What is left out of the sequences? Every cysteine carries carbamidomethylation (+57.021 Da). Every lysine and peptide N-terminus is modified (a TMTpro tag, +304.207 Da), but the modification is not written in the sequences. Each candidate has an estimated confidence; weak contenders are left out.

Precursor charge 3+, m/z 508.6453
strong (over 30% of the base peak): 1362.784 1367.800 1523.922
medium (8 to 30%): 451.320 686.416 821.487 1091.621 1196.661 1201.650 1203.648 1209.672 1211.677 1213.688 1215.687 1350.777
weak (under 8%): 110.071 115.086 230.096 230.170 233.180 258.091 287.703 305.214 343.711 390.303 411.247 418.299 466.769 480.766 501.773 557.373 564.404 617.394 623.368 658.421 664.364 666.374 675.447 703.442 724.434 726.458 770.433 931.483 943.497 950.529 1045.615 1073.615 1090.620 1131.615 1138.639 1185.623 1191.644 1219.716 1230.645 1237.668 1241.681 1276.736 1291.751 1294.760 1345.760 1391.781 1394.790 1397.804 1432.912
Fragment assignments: 451.32 [y1 +K]; 564.40 [y2 +L]; 724.43 [y3 +C]; 821.49 [y4 +P]; 411.25 [y4^2]; 950.53 [y5 +E]; 418.30 [b1 +I]; 287.70 [b2^2 +R]; 703.44 [b3 +E]; 480.77 [b5^2 +PC]; 1073.62 [b6 +L]; 557.37 [b2-NH3]; 686.42 [b3-NH3]; 343.71 [b3-NH3^2]; 943.50 [b5-NH3]; 390.30 [a1]; 675.45 [a3]; 1045.62 [a6]; 1523.92 [parent]; 305.21 [intact tag]
Peptide call: IREPCLK
Probability: 90%
Other contenders: nothing close
Mods: only the fixed ones | Elemental formula: C55[13C]14H120N14[15N]4O17S | Theoretical neutral mass: 1522.9151 Da | Mass error: -0.7 ppm | Matched intensity: 24% | Bond coverage: 6 of 6 | Source protein: Isoform 5 of Dynamin-1 (Dnm1, P21575-5) | Residues: 420-426 | Order taken from the database: none

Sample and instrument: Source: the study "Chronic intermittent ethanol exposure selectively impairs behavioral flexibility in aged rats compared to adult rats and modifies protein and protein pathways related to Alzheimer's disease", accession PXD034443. This one is from Rattus norvegicus. The digestion used trypsin. Instrument of acquisition: Q Exactive HF.